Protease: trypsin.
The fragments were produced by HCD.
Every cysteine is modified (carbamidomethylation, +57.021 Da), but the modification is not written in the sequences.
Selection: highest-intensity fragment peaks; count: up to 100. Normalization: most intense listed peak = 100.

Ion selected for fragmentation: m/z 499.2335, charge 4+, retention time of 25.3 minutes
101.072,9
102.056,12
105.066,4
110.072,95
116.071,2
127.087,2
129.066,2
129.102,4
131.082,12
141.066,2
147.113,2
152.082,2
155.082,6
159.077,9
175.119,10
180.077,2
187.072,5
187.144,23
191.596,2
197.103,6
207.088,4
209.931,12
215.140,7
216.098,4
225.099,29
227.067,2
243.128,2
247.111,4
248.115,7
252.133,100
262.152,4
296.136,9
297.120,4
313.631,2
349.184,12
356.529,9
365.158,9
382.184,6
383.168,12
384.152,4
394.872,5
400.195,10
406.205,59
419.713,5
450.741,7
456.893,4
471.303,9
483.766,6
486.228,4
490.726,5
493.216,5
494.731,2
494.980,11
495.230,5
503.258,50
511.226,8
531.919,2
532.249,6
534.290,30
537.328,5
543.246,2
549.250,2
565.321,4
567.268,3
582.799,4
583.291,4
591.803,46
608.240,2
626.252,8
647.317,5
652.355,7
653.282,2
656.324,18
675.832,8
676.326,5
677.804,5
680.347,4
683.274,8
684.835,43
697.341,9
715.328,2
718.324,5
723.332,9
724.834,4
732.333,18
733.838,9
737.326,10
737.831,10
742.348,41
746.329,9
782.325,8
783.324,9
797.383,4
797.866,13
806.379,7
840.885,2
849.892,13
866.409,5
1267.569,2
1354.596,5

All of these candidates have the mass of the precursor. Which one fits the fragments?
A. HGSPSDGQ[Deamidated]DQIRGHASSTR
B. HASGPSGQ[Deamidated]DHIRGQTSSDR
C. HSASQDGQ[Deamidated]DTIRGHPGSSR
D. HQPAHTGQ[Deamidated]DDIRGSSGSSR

HSASQDGQ[Deamidated]DTIRGHPGSSR, choice C. Count the b and y ions that match: 3 for A, 4 for B, 30 for C and 5 for D.

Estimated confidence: confident, 99%
Ions assigned:
| m/z | ion |
|---|---|
| 101.072 | imm(Q) |
| 110.072 | imm(H) |
| 127.087 | PG-CO internal |
| 131.082 | SA-CO internal |
| 141.066 | SA-H2O internal |
| 155.082 | PG internal |
| 159.077 | SA internal |
| 175.119 | y1 |
| 187.072 | GQ[Deamidated] internal |
| 187.144 | TI-CO internal |
| 197.103 | a2 |
| 207.088 | b2-H2O |
| 215.140 | TI internal |
| 216.098 | SQ internal |
| 225.099 | b2 |
| 243.128 | y5-H2O++ |
| 247.111 | b5-H2O++ |
| 252.133 | y5++ |
| 262.152 | y2 |
| 296.136 | b3 |
| 313.631 | b6++ |
| 349.184 | y3 |
| 356.529 | y10+++ |
| 365.158 | b4-H2O |
| 383.168 | b4 |
| 394.872 | y11+++ |
| 406.205 | y4 |
| 456.893 | y13+++ |
| 483.766 | y9++ |
| 486.228 | y5-NH3 |
| 493.216 | b5-H2O |
| 494.731 | p-H2O++++ |
| 494.980 | p-NH3++++ |
| 495.230 | y14+++ |
| 503.258 | y5 |
| 511.226 | b5 |
| 534.290 | y10++ |
| 549.250 | b16+++ |
| 582.799 | y11-H2O++ |
| 583.291 | y11-NH3++ |
| 591.803 | y11++ |
| 608.240 | b6-H2O |
| 626.252 | b6 |
| 647.317 | y12-H2O++ |
| 656.324 | y12++ |
| 675.832 | y13-H2O++ |
| 676.326 | y13-NH3++ |
| 677.804 | b13++ |
| 683.274 | b7 |
| 684.835 | y13++ |
| 697.341 | y7 |
| 733.838 | y14-NH3++ |
| 737.326 | b14-H2O++ |
| 737.831 | b14-H2O++ isotope |
| 742.348 | y14++ |
| 746.329 | b14++ |
| 797.866 | y15-NH3++ |
| 806.379 | y15++ |
| 840.885 | y16-H2O++ |
| 849.892 | y16++ |
| 1354.596 | b13 |